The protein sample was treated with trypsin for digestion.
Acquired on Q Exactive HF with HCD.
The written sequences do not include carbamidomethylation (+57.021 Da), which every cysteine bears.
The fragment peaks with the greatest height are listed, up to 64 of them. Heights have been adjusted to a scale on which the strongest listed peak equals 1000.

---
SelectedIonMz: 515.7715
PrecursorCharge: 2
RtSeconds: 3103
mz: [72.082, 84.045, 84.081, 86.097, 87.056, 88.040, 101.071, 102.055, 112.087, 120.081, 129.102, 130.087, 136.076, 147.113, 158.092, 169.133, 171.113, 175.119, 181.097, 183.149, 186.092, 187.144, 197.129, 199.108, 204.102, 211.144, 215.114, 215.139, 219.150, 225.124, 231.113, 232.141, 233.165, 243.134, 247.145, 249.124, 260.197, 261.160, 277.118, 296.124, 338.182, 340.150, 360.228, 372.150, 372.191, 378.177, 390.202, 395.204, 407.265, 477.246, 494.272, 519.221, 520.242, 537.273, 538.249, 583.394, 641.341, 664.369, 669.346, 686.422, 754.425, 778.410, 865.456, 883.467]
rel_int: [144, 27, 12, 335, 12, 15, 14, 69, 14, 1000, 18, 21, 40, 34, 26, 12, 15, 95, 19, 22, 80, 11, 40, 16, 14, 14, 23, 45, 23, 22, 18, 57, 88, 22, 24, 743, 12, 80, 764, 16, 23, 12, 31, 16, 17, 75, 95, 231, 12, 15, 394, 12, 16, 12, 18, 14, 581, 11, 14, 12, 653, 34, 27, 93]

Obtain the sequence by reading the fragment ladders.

From precursor m/z 515.7715 and charge 2+, the neutral mass comes to 1029.528 Da.

From a start of water plus a proton (19.018), the y ions read from the C-terminal end:
y1 175.119: +156.101 = R
y2 232.141: +57.022 = G
y3 395.204: +163.063 = Y
y4 494.272: +99.068 = V
y5 641.341: +147.069 = F
y6 754.425: +113.084 = L/I
y7 883.467: +129.042 = E
From the final y ion to the full peptide (MH+): 147.07 = F

For the b series, read from the N-terminus and start from a proton (1.007):
b2 277.118: +276.111 = a gap consistent with E + F
b3 390.202: +113.084 = L/I
b4 537.273: +147.071 = F

Peptide matched to the spectrum: FELFVYGR, computed mass 1029.528 Da. The masses do not tell L from I, so that choice is not read from the ladders.

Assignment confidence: 99%
Interpreted peaks: 72.082 is imm. V, 84.045 is imm. E-H2O, 86.097 is imm. L/I, 102.055 is imm. E, 112.087 is imm. R-NH3, 120.081 is imm. F, 136.076 is imm. Y, 158.092 is y1-NH3, 175.119 is y1, 215.114 is y2-NH3, 215.139 is EL-CO internal, 219.150 is FV-CO internal, 225.124 is EL-H2O internal, 232.141 is y2, 233.165 is LF-CO internal, 243.134 is EL internal, 247.145 is FV internal, 249.124 is a2, 261.160 is LF internal, 277.118 is b2, 360.228 is LFV internal, 372.191 is b3-H2O, 378.177 is y3-NH3, 390.202 is b3, 395.204 is y3, 477.246 is y4-NH3, 494.272 is y4, 537.273 is b4, 641.341 is y5, 754.425 is y6, 865.456 is y7-H2O, 883.467 is y7